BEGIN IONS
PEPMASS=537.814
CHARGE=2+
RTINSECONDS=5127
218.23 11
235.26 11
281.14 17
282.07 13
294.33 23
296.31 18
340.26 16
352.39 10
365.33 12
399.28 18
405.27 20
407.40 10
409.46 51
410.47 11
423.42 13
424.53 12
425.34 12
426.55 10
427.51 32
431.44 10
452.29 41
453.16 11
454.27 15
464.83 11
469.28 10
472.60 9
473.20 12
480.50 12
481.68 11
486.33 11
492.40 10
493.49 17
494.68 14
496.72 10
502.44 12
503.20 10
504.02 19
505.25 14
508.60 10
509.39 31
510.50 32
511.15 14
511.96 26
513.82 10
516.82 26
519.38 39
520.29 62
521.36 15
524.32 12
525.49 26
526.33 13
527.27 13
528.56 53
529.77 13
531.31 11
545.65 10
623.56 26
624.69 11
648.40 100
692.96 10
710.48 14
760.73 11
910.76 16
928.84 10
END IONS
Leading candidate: LVTLPVSFAQ [firm]
PTMs: none
Formula: C51H83N11O14
Explained intensity: 34%
Backbone bonds with an ion: 5 of 9
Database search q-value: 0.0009
Termini: one end was not made by the enzyme
Stretches of unproven order: L1-L4, A9-Q10
Peak identities:
218.23,y2
296.31,b3-H2O
365.33,y3
409.46,b4-H2O
410.47,b4-H2O isotope
427.51,b4
452.29,y4
453.16,y4 isotope
524.32,b5
528.56,precursor-H2O^2+
623.56,b6
624.69,b6 isotope
648.40,y6
710.48,b7

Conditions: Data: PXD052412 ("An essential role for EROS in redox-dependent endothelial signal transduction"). Sample source (organism): Homo sapiens. Experimental condition: strain: HUVEC; material: cells. Protease used: trypsin. The measurements used LTQ Orbitrap Elite as the mass spectrometer and CID for fragmentation. Fragment masses are of low resolution, good to about 0.5 m/z.